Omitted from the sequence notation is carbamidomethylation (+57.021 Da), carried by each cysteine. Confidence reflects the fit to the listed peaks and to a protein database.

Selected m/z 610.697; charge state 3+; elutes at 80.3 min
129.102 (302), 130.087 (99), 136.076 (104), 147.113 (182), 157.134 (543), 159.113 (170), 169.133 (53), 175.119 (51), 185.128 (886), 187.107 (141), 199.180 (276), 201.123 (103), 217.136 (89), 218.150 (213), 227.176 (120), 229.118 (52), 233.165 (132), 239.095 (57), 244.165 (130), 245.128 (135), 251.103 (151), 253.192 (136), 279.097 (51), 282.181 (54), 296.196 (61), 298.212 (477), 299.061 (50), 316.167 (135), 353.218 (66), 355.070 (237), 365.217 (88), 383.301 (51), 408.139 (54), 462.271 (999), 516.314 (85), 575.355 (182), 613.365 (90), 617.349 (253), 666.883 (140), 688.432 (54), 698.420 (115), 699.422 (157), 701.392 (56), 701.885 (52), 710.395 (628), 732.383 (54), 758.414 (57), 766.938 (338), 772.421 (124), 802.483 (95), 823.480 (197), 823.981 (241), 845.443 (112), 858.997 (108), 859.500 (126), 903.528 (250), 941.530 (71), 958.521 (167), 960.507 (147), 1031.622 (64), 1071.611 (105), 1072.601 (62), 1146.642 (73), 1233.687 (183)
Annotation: 129.102 (y1-H2O), 130.087 (y1-NH3), 147.113 (y1), 157.134 (a2), 159.113 (SV-CO internal), 185.128 (b2), 187.107 (SV internal), 199.180 (LL-CO internal), 201.123 (y2-NH3), 217.136 (PF-CO internal), 218.150 (y2), 227.176 (LL internal), 245.128 (PF internal), 298.212 (b3), 316.167 (PFA internal), 365.217 (y3), 462.271 (y4), 516.314 (y9 2+), 575.355 (y5), 617.349 (y11 2+), 666.883 (y12 2+), 688.432 (y6), 701.392 (y13-H2O 2+), 701.885 (y13-NH3 2+), 710.395 (y13 2+), 766.938 (y14 2+), 802.483 (y7), 823.480 (y15 2+), 823.981 (y15 2+ iso1), 858.997 (y16 2+), 859.500 (y16 2+ iso1), 903.528 (y8), 1031.622 (y9), 1146.642 (y10), 1233.687 (y11)
Candidate: LALLSVSDKTNLLPFAK
Assignment confidence: high, 99%
Calculated monoisotopic mass: 1829.0662 Da; Intensity explained: 75%

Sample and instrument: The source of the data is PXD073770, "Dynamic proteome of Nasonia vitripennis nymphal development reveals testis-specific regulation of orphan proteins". Biological source: Nasonia vitripennis. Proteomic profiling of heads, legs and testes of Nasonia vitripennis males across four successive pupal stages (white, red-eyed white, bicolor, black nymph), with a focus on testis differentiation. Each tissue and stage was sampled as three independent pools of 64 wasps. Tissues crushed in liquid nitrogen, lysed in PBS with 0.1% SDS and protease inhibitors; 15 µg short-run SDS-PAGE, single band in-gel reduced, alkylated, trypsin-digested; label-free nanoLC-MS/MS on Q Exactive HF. Digestion: trypsin. The data come from Q Exactive HF.